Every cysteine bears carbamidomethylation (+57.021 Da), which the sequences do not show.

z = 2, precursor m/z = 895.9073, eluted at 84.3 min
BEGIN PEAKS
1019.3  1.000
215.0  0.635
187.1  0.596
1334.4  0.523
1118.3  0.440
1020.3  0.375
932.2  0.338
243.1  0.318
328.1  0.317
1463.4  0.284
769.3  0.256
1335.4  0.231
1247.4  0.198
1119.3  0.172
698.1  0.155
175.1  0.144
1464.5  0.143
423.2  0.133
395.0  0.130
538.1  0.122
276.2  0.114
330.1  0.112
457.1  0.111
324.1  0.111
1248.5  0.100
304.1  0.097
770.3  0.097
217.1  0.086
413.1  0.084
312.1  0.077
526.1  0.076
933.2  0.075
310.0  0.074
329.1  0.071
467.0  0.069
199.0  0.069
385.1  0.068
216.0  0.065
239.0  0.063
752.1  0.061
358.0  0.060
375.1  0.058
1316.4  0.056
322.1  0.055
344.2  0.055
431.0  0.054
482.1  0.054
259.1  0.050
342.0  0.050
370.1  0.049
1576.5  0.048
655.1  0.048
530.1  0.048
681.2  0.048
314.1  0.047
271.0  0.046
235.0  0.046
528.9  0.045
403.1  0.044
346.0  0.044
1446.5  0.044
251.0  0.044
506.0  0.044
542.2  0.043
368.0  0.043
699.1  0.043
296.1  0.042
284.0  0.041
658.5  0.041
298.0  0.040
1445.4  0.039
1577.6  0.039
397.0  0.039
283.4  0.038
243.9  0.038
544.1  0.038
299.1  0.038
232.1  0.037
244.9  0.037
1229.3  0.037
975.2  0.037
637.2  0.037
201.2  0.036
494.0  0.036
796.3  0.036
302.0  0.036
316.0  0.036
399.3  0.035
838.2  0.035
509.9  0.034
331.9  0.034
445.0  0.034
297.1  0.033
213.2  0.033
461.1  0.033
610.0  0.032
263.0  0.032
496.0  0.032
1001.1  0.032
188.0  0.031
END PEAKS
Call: DVIESEVSYACM(diox)VTR
Posterior probability: 0.90
PTMs: dioxidation on M12
Error: +7.7 ppm
Intensity explained: 66%
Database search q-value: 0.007
Stretches of unproven order: D1-V2
Peak labels: y_8 (1019.3) | b_2 (215.0) | a_2 (187.1) | y_11 (1334.4) | y_9 (1118.3) | y_8 M+1 (1020.3) | y_7 (932.2) | b_3 (328.1) | y_12 (1463.4) | y_6 (769.3) | y_11 M+1 (1335.4) | y_10 (1247.4) | y_9 M+1 (1119.3) | y_5 (698.1) | y_1 (175.1) | y_12 M+1 (1464.5) | y_4 (538.1) | y_2 (276.2) | b_4 (457.1) | y_10 M+1 (1248.5) | y_6 M+1 (770.3) | b_5-H2O (526.1) | y_7 M+1 (933.2) | b_3-H2O (310.0) | y_6-NH3 (752.1) | y_3 (375.1) | y_11-H2O (1316.4) | y_2-NH3 (259.1) | b_6-H2O (655.1) | y_5-NH3 (681.2) | y_12-NH3 (1446.5) | y_5 M+1 (699.1) | y_12-H2O (1445.4) | b_5 (544.1)

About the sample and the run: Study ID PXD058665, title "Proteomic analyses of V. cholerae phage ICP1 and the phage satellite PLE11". Species in the dataset: Vibrio cholerae O1 biovar El Tor str. N16961 and Vibrio phage ICP1_2006_E. The study asks whether the phage satellite PLE11 builds hybrid tails from its own and ICP1 phage tail proteins. Purified virions from ICP1 infection of PLE-negative Vibrio cholerae (ICP1 virions) and of PLE11-positive V. cholerae (PLE11 virions) were analysed by gel-based proteomics to find their structural protein composition. The sample: strain: ICP1_2006_Dha_E deltaCRISPR deltacas2-3; material: purified ICP1 virions; genotype: PLE-negative host; treatment: infection with ICP1_2006_Dha_E deltaCRISPR deltacas2-3 at MOI 2.5. Protease used: trypsin. Fragmentation was carried out by HCD, with Orbitrap Fusion Lumos as the instrument. MS2 resolution: low (0.5 m/z tolerance).